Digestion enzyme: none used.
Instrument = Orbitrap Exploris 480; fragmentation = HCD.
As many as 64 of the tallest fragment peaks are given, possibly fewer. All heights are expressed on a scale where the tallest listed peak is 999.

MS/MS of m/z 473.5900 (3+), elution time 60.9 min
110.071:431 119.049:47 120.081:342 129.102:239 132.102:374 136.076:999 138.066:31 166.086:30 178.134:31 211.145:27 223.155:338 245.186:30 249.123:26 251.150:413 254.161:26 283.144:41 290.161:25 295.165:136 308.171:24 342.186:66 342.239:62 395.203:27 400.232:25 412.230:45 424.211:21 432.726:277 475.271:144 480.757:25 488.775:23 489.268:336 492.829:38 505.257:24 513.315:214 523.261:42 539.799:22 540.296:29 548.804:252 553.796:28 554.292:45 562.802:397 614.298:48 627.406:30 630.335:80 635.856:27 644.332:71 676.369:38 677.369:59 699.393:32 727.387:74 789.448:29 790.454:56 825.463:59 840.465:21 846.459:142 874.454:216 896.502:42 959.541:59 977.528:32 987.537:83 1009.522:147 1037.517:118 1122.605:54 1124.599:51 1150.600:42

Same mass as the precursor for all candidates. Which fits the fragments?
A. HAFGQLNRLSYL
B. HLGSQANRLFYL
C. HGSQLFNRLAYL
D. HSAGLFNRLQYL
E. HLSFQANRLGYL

B = HLGSQANRLFYL. Totals of matched b and y ions: 5 for A, 14 for B, 7 for C, 5 for D and 6 for E.

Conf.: confident, 99%
Marked peaks: 132.102 [y1+], 295.165 [y2+], 825.463 [y6+], 896.502 [y7+], 251.150 [b2+], 308.171 [b3+], 395.203 [b4+], 523.261 [b5+], 432.726 [b8++], 977.528 [b9+], 489.268 [b9++], 1124.599 [b10+], 562.802 [b10++], 644.332 [b11++], 1150.600 [y10-H2O+], 290.161 [b3-H2O+], 505.257 [b5-H2O+], 424.211 [b8-NH3++], 480.757 [b9-NH3++], 553.796 [b10-H2O++], 554.292 [b10-NH3++], 223.155 [a2+], 342.186 [internal ANR], 110.071 [H immonium], 120.081 [F immonium], 136.076 [Y immonium]